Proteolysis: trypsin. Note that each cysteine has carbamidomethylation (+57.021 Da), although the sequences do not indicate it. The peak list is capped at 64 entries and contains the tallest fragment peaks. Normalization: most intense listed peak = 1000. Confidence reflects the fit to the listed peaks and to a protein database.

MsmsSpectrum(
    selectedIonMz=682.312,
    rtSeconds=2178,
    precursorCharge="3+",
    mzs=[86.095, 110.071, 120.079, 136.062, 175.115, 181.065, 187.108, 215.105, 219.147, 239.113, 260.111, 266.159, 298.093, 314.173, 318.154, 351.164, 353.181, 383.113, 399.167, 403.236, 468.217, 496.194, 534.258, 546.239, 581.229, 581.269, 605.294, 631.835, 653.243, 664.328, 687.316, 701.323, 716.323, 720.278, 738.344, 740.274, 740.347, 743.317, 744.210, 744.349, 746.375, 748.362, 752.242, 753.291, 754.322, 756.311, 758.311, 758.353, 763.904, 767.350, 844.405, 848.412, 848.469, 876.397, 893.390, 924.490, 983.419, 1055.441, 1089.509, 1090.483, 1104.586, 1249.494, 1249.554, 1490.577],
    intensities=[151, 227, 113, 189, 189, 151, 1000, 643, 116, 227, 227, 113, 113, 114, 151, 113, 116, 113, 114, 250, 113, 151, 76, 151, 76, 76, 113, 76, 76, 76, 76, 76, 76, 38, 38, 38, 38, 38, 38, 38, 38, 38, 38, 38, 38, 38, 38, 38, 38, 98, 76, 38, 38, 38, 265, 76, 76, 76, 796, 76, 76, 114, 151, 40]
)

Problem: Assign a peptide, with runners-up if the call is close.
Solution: DVVFPTHCPVCQSDVER
Probability correct: 99%

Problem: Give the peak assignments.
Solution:
* 187.108 = a2
* 1089.509 = y9
* 215.105 = b2
* 893.390 = y7
* 403.236 = y3
* 110.071 = immonium H
* 239.113 = internal TH
* 260.111 = internal VC
* 175.115 = y1
* 1249.554 = y10
* 496.194 = internal PTHC
* 314.173 = b3
* 120.079 = immonium F
* 605.294 = y5
* 716.323 = y6-NH3
* 744.349 = y12++

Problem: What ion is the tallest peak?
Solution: The peak at m/z 187.108 is assigned to a2, which represents the first 2 residues (DV), charge 1+, minus CO.

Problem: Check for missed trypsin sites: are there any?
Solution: None were missed.